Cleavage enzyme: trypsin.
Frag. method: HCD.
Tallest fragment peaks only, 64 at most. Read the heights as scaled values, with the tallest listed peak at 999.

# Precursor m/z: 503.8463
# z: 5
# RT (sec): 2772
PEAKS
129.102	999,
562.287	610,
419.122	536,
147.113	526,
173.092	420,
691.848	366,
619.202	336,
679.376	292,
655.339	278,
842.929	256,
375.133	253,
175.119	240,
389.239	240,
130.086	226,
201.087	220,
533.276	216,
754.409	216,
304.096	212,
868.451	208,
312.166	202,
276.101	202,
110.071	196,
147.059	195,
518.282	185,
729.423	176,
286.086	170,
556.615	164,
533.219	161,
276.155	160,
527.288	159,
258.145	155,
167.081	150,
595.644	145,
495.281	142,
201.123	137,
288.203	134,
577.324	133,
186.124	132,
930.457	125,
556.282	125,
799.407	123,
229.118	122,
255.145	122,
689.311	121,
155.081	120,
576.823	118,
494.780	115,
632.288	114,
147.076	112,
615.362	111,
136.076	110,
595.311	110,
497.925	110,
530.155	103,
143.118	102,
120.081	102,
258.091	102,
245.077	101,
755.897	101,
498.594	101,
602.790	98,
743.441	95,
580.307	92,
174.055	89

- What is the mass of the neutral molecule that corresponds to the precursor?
  It is 2514.195 Da, since (m/z − 1.00728) × 5 gives that value.

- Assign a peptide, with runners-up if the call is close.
  [Carbamyl]-AEMEDLVSSKDDVGKNVHELEK 0.99

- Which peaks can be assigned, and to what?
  {"imm. H": 110.071, "y1-H2O": 129.102, "y1-NH3": 130.086, "y1": 147.113, "y2-H2O": 258.145, "y2": 276.155, "b3": 375.133, "y3": 389.239, "y4": 518.282, "y9^2": 527.288, "y14^3": 533.276, "y15^3": 562.287, "y10^2": 576.823, "y10^2 isotope": 577.324, "y16^3": 595.311, "y16^3 isotope": 595.644, "b5": 619.202, "y5": 655.339, "y12^2": 691.848, "y6": 754.409, "y13^2": 755.897, "y14^2": 799.407, "y15^2": 842.929, "y7": 868.451}

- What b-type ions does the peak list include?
  b3 and b5.

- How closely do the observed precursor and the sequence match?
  +1.7 ppm, based on a calculated m/z of 503.8454.

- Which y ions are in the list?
  y1, y2, y3, y4, y5, y6, y7, y9, y10, y12, y13, y14, y15 and y16.